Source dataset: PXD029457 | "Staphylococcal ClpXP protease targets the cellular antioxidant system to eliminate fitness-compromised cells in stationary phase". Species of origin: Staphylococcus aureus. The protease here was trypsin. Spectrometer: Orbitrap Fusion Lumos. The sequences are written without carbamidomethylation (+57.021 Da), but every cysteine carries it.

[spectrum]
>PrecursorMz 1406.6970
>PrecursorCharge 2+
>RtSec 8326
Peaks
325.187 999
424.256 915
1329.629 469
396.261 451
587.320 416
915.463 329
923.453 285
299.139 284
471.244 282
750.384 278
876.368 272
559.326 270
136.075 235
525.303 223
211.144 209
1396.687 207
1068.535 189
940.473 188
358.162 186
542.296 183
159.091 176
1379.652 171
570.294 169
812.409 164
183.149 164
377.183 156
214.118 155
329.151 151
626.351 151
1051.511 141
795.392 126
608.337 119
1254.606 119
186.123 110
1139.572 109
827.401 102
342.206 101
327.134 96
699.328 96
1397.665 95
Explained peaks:
329.151,y2+ +YF
915.463,y7+
342.206,b3+ +IID
471.244,b4+ +E
812.409,b7+ +LNN
940.473,b8+ +Q
1068.535,b9+ +Q
1139.572,b10+ +A
1254.606,b11+ +D
1396.687,b13+ +AA
795.392,b7-NH3+
923.453,b8-NH3+
1051.511,b9-NH3+
1379.652,b13-NH3+
1397.665,parent-H2O++
325.187,int. PLN
358.162,int. IDE
377.183,int. NVY
424.256,int. PLNV
587.320,int. PLNVY
750.384,int. PLNVYY
136.075,Imm-Y
159.091,Imm-W
Likeliest peptide: IIDELNNQQADAAWITTPLNVYYF, very likely, 90%
Mods: none
Molecular formula: C130H190N30O40
Calculated mass: 2811.3756 Da
Error: +1.4 ppm
Bonds covered: 10 of 23
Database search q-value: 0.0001
Protein's organism: Staphylococcus aureus
Observed mass: 2811.379 Da